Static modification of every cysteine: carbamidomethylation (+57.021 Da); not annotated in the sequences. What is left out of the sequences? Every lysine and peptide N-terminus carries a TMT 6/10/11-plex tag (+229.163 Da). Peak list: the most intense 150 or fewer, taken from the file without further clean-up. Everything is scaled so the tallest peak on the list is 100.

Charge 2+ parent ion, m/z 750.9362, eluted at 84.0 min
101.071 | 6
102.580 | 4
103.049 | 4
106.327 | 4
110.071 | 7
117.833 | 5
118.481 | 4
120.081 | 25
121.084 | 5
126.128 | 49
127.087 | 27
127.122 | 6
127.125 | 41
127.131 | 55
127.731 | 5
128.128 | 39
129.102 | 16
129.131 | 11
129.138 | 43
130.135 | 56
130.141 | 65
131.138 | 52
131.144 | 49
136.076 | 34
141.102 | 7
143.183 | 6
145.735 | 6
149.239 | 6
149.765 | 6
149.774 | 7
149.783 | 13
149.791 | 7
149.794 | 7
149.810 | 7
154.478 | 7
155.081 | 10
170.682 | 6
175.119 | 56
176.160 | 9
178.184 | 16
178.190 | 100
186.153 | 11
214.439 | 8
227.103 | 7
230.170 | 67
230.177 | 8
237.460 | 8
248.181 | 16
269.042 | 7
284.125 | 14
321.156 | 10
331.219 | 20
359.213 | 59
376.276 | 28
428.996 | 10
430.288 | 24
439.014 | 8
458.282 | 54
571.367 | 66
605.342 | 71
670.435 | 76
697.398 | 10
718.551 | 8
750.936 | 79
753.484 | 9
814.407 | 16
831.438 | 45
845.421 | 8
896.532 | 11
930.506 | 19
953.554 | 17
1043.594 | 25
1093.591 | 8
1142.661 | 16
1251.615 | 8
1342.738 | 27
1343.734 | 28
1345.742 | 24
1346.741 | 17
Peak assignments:
175.119 y1 +R
605.342 y5
831.438 y7 +PE
930.506 y8 +V
1043.594 y9 +L
1142.661 y10 +V
359.213 b1 +E
458.282 b2 +V
571.367 b3 +L
670.435 b4 +V
896.532 b6 +PE
953.554 b7 +G
321.156 y2-NH3
814.407 y7-NH3
331.219 a1
430.288 a2
750.936 precursor^2
127.087 GP-CO internal
155.081 GP internal
227.103 PE internal
284.125 PEG internal
136.076 immonium Y
230.170 whole tag
126.128 reporter
127.122 reporter
127.125 reporter
127.131 reporter
128.128 reporter
129.131 reporter
129.138 reporter
130.135 reporter
130.141 reporter
131.138 reporter
131.144 reporter
Sequence: EVLVPEGPLYR
P(correct): 0.99
Chemical formula: C67[13C]4H114N15[15N]O19 | Error: +1.8 ppm | Intensity explained: 70% | Protein: Immunoglobulin superfamily member 8 (IGSF8, Q969P0) | Protein positions: 29-39 | Order not fixed by the main ion series: P5-E6, P8-Y10

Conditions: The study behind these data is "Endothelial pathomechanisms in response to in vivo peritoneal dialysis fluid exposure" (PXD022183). Origin (species): Homo sapiens. The study examines how exposure to conventional glucose-based peritoneal dialysis fluid changes the proteome of peritoneal vascular endothelium. Omental arterioles were micro-dissected from biopsies of children on peritoneal dialysis and of age-matched controls with normal renal function, then compared by TMT multiplexed proteomics; a parallel in vitro endothelial cell model tested dialysis fluid with and without alanyl-glutamine. The peptides result from digestion with trypsin. MS2 spectra: HCD, acquired on Q Exactive.